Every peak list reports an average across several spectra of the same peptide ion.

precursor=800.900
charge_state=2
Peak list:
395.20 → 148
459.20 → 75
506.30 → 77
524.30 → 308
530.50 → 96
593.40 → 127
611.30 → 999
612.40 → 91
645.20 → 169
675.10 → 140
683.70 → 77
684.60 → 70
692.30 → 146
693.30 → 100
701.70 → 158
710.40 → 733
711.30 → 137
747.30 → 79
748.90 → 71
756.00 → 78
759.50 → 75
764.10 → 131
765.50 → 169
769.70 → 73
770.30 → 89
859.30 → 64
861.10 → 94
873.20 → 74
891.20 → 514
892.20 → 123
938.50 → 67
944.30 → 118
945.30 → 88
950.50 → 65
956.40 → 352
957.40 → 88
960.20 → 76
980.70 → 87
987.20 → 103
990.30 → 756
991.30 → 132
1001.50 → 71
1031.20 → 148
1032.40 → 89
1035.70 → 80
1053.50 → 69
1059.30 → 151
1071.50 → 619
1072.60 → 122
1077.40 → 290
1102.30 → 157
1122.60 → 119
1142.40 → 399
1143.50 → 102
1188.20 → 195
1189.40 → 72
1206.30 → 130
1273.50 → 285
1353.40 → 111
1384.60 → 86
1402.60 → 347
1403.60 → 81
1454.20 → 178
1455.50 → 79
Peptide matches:
1. VVEMADFVVSEFTK, probability 0.99
Modified residues: none
Formula: C73H113N15O23S
Intensity explained: 71%
Organism: Schizosaccharomyces pombe
Stretches of unproven order: F7-V8, T13-K14
What each peak is: 395.20 (y_3), 524.30 (y_4), 611.30 (y_5), 710.40 (y_6), 956.40 (y_8), 1071.50 (y_9), 1142.40 (y_10), 1273.50 (y_11), 1402.60 (y_12), 701.70 (y_12^2), 459.20 (b_4), 645.20 (b_6), 891.20 (b_8), 990.30 (b_9), 1077.40 (b_10), 1206.30 (b_11), 1353.40 (b_12), 506.30 (y_4-18), 692.30 (y_6-18), 938.50 (y_8-18), 1053.50 (y_9-18), 1384.60 (y_12-18), 873.20 (b_8-18), 1059.30 (b_10-18), 612.40 (y_5 isotope), 711.30 (y_6 isotope), 892.20 (b_8 isotope), 957.40 (y_8 isotope), 991.30 (b_9 isotope), 1072.60 (y_9 isotope), 1143.50 (y_10 isotope), 1403.60 (y_12 isotope)

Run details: This one is from Schizosaccharomyces pombe. These are CID spectra. Expect fragment mass errors of up to 0.5 m/z.